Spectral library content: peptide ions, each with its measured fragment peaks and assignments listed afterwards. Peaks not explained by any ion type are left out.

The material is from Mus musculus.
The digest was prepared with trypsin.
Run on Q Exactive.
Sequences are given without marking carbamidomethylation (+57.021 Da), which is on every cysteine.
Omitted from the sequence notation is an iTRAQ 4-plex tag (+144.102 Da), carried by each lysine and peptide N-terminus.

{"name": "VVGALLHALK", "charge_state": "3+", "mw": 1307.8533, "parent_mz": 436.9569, "mz_array": [110.071, 145.109, 157.097, 181.108, 209.103, 216.183, 223.155, 228.134, 242.149, 244.177, 251.150, 291.214, 306.701, 322.188, 343.246, 400.267, 404.298, 417.769, 443.309, 471.304, 475.336, 483.815, 556.395, 584.388, 612.395, 697.471, 725.479, 966.623], "intensity_array": [94, 27, 2, 9, 14, 8, 3, 4, 3, 14, 4, 84, 20, 5, 6, 34, 65, 4, 17, 100, 72, 3, 9, 45, 17, 8, 4, 2], "ion": ["Imm-H", "cleaved tag", "internal-VG", "internal-HA-28", "internal-HA", "a1", "internal-LH-28", "internal-VGA", "internal-GAL", "b1", "internal-LH", "y1", "y4^2", "internal-LHA", "b2", "b3", "y2", "b7^2", "a4", "b4", "y3", "y8^2", "a5", "b5", "y4", "b6", "y5", "y8"]}
Certainty: 0.99

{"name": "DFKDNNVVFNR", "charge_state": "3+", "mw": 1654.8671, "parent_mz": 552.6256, "mz_array": [120.081, 145.108, 158.092, 175.119, 260.136, 272.135, 340.204, 397.718, 436.230, 454.740, 511.761, 535.299, 546.953, 561.294, 634.367, 675.363, 698.875, 748.417, 862.453, 977.476], "intensity_array": [73, 84, 21, 99, 35, 23, 15, 73, 35, 39, 100, 85, 14, 15, 24, 15, 20, 14, 35, 15], "ion": ["Imm-F", "cleaved tag", "y1-17", "y1", "b1", "y2-17", "b3^2", "b4^2", "y3", "b5^2", "b6^2", "y4", "prec-17^3", "b7^2", "y5", "b9-18^2", "y10^2", "y6", "y7", "y8"]}
Certainty: 0.90

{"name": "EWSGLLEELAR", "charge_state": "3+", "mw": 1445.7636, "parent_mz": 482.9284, "mz_array": [102.055, 145.108, 158.092, 159.092, 175.119, 215.139, 216.145, 229.129, 231.097, 241.082, 243.134, 246.156, 259.092, 274.152, 342.213, 354.165, 359.240, 372.176, 460.231, 470.272, 471.257, 488.282, 519.270, 529.252, 547.263, 576.291, 586.274, 599.315, 604.285, 617.325, 689.374, 717.369, 730.409, 830.453], "intensity_array": [9, 5, 11, 18, 43, 12, 4, 14, 4, 6, 11, 29, 11, 26, 7, 6, 33, 7, 12, 8, 3, 58, 3, 13, 11, 5, 38, 23, 100, 89, 26, 39, 31, 4], "ion": ["Imm-E", "cleaved tag", "y1-17", "Imm-W", "y1", "internal-LE-28", "internal-LE-28+i", "y2-17", "internal-EE-28", "internal-EE-18", "internal-LE", "y2", "internal-EE", "b1", "y3-17", "internal-LEE-18", "y3", "internal-LEE", "b2", "y4-18", "y4-17", "y4", "a3", "b3-18", "b3", "a4", "b4-18", "y5-18", "b4", "y5", "a5", "b5", "y6", "b6"]}
Certainty: 0.99

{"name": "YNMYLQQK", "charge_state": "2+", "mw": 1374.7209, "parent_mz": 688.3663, "mz_array": [101.071, 136.076, 145.109, 291.215, 308.172, 401.264, 402.245, 419.272, 422.216, 525.260, 529.322, 530.304, 547.330, 553.257, 660.418, 716.321, 823.480, 829.405, 954.516, 1068.560], "intensity_array": [7, 10, 100, 53, 8, 9, 16, 11, 19, 10, 7, 18, 7, 18, 14, 11, 10, 7, 6, 7], "ion": ["Imm-Q", "Imm-Y", "cleaved tag", "y1", "b1", "y2-18", "y2-17", "y2", "b2", "a3", "y3-18", "y3-17", "y3", "b3", "y4", "b4", "y5", "b5", "y6", "y7"]}
Certainty: 0.99

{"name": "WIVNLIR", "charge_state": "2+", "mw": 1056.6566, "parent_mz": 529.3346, "mz_array": [145.108, 158.092, 175.119, 200.139, 214.119, 228.134, 271.176, 288.203, 303.194, 327.202, 331.189, 341.218, 384.260, 401.287, 416.279, 440.287, 444.273, 498.304, 515.329, 543.342, 597.372, 614.398, 629.389, 657.385, 710.456, 727.483, 742.473, 770.469], "intensity_array": [28, 7, 64, 3, 9, 6, 15, 7, 8, 25, 41, 6, 6, 7, 3, 10, 20, 13, 19, 17, 5, 55, 3, 44, 3, 100, 4, 18], "ion": ["cleaved tag", "y1-17", "y1", "internal-NL-28", "internal-VN", "internal-NL", "y2-17", "y2", "a1", "internal-IVN", "b1", "internal-NLI", "y3-17", "y3", "a2", "internal-IVNL", "b2", "y4-17", "y4", "b3", "y5-17", "y5", "a4", "b4", "y6-17", "y6", "a5", "b5"]}
Certainty: 0.99